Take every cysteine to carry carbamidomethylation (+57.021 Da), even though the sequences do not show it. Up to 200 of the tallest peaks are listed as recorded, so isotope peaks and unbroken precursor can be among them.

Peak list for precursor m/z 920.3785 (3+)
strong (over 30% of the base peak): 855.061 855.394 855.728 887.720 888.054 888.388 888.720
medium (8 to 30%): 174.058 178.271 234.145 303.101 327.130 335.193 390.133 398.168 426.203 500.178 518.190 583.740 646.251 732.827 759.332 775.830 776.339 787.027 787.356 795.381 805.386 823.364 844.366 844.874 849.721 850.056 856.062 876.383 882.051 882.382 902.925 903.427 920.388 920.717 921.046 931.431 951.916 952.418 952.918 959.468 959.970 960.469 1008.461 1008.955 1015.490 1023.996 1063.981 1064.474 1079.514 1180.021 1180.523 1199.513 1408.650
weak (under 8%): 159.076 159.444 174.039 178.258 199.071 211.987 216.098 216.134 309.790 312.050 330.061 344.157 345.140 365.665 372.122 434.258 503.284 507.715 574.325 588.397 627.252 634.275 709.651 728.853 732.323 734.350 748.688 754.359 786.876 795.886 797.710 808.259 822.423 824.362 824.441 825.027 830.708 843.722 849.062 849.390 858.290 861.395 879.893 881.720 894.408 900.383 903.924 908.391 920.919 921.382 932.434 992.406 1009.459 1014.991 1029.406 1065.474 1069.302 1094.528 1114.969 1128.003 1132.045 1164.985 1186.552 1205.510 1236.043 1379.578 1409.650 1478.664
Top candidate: [+42.0106]-MESQQLSQHSPISHGS[+79.9663]ACAS[+79.9663]VTSK
P(correct): 98%
Other contenders: nothing close
Modifications: acetylation on the N-terminus, phosphorylation on S16 and phosphorylation on S20
Formula: C105H173N33O46P2S2
Bonds covered: 10 of 23
Fragment assignments: 234.145 y2, 335.193 y3, 434.258 y4, 174.058 b1, 303.101 b2, 390.133 b3, 518.190 b4, 646.251 b5, 759.332 b6, 1408.650 b12, 216.134 y2-H2O, 503.284 y5-H3PO4, 574.325 y6-H3PO4, 734.350 y7-H3PO4, 805.386 y8-H3PO4, 1029.406 y10-H3PO4, 583.740 y11-H3PO4(2+), 627.252 y12-H3PO4(2+), 732.323 y14-H3PO4(2+), 775.830 y15-H3PO4(2+), 844.366 y16-H3PO4(2+), 908.391 y17-H3PO4(2+), 951.916 y18-H3PO4(2+), 1008.461 y19-H3PO4(2+), 1180.021 y22-H3PO4(2+), 372.122 b3-H2O, 500.178 b4-H2O, 1478.664 b13-NH3, 879.893 b16-H3PO4(2+), 887.720 precursor-H3PO4(3+), 920.388 precursor(3+), 327.130 internal-ESQ-H2O, 344.157 internal-SQQ, 345.140 internal-ESQ, 732.827 y14-H3PO4(2+) 13C, 776.339 y15-H3PO4(2+) 13C, 844.874 y16-H3PO4(2+) 13C, 888.054 precursor-H3PO4(3+) 13C, 888.388 precursor-H3PO4(3+) 13C2, 888.720 precursor-H3PO4(3+) 13C3, 920.717 precursor(3+) 13C, 921.046 precursor(3+) 13C2, 921.382 precursor(3+) 13C3, 952.418 y18-H3PO4(2+) 13C, 952.918 y18-H3PO4(2+) 13C2, 1008.955 y19-H3PO4(2+) 13C, 1009.459 y19-H3PO4(2+) 13C2, 1180.523 y22-H3PO4(2+) 13C, 1409.650 b12 13C

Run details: The study covers Saccharomyces cerevisiae and Homo sapiens. The sample: extract: phosphopeptides (Fe(III)-IMAC enrichment). The spectra were recorded on Orbitrap Fusion Lumos.